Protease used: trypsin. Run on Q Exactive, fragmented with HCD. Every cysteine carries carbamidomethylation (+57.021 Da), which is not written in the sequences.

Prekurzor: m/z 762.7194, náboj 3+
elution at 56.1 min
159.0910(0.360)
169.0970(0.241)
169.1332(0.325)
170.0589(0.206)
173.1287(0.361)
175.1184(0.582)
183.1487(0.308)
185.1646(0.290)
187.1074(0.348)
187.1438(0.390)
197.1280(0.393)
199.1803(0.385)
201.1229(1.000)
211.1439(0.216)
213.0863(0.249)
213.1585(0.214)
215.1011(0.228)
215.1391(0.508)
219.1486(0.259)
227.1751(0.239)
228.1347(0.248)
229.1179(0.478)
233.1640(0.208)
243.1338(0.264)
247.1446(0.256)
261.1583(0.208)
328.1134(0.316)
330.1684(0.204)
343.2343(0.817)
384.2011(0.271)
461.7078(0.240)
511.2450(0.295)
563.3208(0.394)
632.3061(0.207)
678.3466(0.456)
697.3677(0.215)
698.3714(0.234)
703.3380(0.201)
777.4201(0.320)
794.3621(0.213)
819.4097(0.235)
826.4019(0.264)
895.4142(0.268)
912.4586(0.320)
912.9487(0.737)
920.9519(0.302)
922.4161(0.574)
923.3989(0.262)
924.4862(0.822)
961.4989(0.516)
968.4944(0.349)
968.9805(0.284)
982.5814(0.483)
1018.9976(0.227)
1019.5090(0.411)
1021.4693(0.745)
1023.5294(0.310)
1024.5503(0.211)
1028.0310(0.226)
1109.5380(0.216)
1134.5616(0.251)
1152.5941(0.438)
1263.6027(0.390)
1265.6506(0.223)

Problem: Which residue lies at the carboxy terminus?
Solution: That is lysine (K).

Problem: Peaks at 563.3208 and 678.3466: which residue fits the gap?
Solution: They sit 115.0258 apart, and that matches aspartate (D) (residue mass 115.0269).

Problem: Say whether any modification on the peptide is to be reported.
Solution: No, nothing to report.

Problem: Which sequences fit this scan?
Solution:
- VHFPNPDDVIEVFVDGYPVK (prob. 0.98)

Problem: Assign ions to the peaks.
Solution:
328.11	PDD internal
343.23	y3+
384.20	b3+
461.71	b8++
511.25	b9++
563.32	y5+
632.31	b11++
678.35	y6+
777.42	y7+
922.42	b8+
924.49	y8+
1021.47	b9+
1134.56	b10+
1152.59	y10+
1263.60	b11+